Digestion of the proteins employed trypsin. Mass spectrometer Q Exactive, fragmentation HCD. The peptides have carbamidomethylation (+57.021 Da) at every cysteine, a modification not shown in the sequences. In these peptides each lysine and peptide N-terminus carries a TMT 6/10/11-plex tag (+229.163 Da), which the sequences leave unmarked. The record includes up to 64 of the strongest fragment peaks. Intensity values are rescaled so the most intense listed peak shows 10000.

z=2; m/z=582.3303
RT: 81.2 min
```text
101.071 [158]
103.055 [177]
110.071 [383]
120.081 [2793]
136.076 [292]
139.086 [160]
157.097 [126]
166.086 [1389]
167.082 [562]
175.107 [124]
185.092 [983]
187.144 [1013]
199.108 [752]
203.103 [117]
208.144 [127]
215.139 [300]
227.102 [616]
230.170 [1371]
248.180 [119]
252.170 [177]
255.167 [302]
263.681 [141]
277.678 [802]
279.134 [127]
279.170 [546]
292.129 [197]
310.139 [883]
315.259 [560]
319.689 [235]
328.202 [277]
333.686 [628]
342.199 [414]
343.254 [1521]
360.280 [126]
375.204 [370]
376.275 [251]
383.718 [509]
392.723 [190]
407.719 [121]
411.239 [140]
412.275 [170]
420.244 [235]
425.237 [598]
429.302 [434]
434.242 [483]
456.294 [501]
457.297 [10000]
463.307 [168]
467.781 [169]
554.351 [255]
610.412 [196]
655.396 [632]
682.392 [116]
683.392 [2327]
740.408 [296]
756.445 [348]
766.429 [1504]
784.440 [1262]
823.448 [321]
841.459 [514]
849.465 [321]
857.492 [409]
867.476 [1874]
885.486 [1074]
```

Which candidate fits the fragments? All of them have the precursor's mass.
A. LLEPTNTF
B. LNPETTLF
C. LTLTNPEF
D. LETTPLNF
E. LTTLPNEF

Answer: B
Totals of matched b and y ions: 2 for A, 8 for B, 2 for C, 2 for D and 2 for E.

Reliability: confident, 99%
Annotated peaks: 166.086 (y1), 279.170 (y2), 343.254 (b1), 457.297 (b2), 554.351 (b3), 683.392 (b4), 784.440 (b5), 885.486 (b6), 766.429 (b5-H2O), 867.476 (b6-H2O), 315.259 (a1), 429.302 (a2), 655.396 (a4), 756.445 (a5), 857.492 (a6), 175.107 (internal-TT-CO), 185.092 (internal-TT-H2O), 187.144 (internal-TL-CO), 199.108 (internal-PE-CO), 203.103 (internal-TT), 215.139 (internal-TL), 227.102 (internal-PE), 120.081 (F immonium), 230.170 (tag ion)